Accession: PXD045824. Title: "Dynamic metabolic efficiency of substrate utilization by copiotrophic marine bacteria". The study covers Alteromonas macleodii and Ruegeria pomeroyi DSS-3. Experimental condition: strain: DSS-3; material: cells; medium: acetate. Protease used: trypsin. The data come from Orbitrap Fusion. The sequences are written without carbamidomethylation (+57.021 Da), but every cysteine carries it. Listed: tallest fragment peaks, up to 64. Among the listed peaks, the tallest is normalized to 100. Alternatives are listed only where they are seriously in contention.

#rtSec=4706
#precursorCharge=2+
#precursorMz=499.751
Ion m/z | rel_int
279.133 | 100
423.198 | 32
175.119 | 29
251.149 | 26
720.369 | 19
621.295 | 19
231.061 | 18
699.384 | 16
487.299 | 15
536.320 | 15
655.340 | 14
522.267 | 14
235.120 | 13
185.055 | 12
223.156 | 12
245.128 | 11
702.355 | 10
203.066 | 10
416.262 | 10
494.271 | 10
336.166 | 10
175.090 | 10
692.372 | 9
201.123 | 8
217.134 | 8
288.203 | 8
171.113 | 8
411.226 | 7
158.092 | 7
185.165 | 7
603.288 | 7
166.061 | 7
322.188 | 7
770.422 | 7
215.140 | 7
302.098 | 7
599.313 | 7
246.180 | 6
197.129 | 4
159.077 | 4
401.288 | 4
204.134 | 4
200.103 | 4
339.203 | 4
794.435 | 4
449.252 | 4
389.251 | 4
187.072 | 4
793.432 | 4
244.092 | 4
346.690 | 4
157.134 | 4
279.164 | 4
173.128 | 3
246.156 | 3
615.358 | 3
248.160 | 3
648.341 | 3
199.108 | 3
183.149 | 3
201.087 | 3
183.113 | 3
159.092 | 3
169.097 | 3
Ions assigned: 171.113 = a2, 199.108 = b2, 279.133 = y2, 336.166 = b3, 423.198 = internal HLGD, 449.252 = b4, 603.288 = b6-H2O, 621.295 = b6, 692.372 = a7, 702.355 = b7-H2O, 720.369 = b7
ID: TPHLGDVPY (near certain)
PTMs: none; Formula: C46H67N11O14; Monoisotopic mass: 997.4869 Da; Protein match: Small ribosomal subunit protein uS4 (rpsD, Q5LNM2); Position in protein: 182-190; Measured neutral mass: 997.487 Da; Termini: one end was not made by the enzyme; Residues whose order the peaks leave open: T1-P2, G5-D6, P8-Y9